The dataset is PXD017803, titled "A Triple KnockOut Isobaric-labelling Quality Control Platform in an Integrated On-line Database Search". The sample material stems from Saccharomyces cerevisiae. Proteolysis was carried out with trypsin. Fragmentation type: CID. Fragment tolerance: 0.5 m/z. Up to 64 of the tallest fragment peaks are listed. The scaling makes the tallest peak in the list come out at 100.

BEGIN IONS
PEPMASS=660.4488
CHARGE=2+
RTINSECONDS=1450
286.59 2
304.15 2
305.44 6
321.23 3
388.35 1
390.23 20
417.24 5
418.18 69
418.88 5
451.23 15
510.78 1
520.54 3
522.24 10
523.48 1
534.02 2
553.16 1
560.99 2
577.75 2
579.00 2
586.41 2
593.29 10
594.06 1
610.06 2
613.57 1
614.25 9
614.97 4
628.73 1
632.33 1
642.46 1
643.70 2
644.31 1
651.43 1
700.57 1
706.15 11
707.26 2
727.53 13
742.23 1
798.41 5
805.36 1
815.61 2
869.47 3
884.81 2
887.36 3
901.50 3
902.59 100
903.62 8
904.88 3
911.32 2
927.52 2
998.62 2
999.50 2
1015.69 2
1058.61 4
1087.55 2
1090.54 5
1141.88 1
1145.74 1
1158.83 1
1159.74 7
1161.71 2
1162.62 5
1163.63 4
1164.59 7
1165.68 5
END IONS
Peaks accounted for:
390.23: a1
418.18: b1
451.23: y1
522.24: y2
586.41: a3
593.29: y3
614.25: b3
727.53: b4
798.41: b5
869.47: b6
902.59: y6
903.62: y6 isotope
Candidates, best first:
#1 [+304.2054]-LPVIAAK[+304.2054] (99%)
PTMs: an iTRAQ 8-plex tag on the N-terminus and an iTRAQ 8-plex tag on K7
Mass error: +2.5 ppm
Share of listed intensity explained: 66%
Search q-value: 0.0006
From protein: Citrate synthase, peroxisomal (CIT2, P08679)
Position in protein: 202-208
Observed mass: 1318.883 Da